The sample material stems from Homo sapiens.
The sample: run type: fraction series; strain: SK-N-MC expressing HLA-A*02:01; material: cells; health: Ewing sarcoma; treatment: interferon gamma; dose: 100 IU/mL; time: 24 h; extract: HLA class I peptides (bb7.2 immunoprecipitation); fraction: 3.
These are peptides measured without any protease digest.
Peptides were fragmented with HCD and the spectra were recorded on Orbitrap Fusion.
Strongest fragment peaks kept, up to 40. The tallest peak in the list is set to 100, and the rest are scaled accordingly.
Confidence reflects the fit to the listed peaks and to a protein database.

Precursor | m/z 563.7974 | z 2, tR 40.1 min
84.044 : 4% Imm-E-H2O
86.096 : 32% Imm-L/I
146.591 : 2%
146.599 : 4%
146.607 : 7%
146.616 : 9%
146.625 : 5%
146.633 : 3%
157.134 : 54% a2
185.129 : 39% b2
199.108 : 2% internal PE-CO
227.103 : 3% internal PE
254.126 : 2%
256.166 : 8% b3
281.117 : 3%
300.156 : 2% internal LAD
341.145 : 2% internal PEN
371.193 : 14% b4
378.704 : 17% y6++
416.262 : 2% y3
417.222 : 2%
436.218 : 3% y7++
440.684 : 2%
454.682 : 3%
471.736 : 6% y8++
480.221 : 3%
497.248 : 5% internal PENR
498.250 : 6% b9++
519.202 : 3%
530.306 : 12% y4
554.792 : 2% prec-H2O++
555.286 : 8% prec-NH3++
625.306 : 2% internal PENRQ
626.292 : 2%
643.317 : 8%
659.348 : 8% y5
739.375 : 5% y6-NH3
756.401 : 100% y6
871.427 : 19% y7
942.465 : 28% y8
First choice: ALADPENRQL [almost certain, 99%]
Calculated mass: 1125.5778 Da | Share of listed intensity explained: 87% | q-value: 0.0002 | Protein: Beta-1-syntrophin (SNTB1, Q13884) | Organism: Homo sapiens | Measured neutral mass: 1125.580 Da